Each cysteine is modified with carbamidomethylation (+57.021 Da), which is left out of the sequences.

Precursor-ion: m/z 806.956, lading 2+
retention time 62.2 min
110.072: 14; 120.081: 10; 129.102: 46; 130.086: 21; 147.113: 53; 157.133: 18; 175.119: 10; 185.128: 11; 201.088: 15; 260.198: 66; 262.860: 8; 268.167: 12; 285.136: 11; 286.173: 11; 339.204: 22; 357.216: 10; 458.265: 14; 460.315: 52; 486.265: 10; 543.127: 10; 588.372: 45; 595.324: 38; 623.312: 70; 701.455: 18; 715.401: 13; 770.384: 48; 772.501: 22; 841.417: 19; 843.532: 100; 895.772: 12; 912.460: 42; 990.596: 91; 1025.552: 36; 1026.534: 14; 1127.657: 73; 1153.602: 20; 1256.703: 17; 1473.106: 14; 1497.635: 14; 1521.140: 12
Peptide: ALTAEHFAALQSLLK (prob. 99%)
PTMs: none
Chemical formula: C74H121N19O21
Intensity explained: 89%
Bond coverage: 12 of 14
Observed mass: 1611.897 Da
Annotated peaks: 110.072 immonium H, 120.081 immonium F, 129.102 y1-H2O, 130.086 y1-NH3, 147.113 y1, 157.133 a2, 185.128 b2, 201.088 int(AE), 260.198 y2, 268.167 b3-H2O, 285.136 int(HF), 286.173 b3, 339.204 b4-H2O, 357.216 b4, 460.315 y4, 588.372 y5, 595.324 a6, 623.312 b6, 701.455 y6, 770.384 b7, 772.501 y7, 841.417 b8, 843.532 y8, 912.460 b9, 990.596 y9, 1025.552 b10, 1127.657 y10, 1153.602 b11, 1256.703 y11

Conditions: The sample under study is from Homo sapiens. Which fragmentation method? HCD.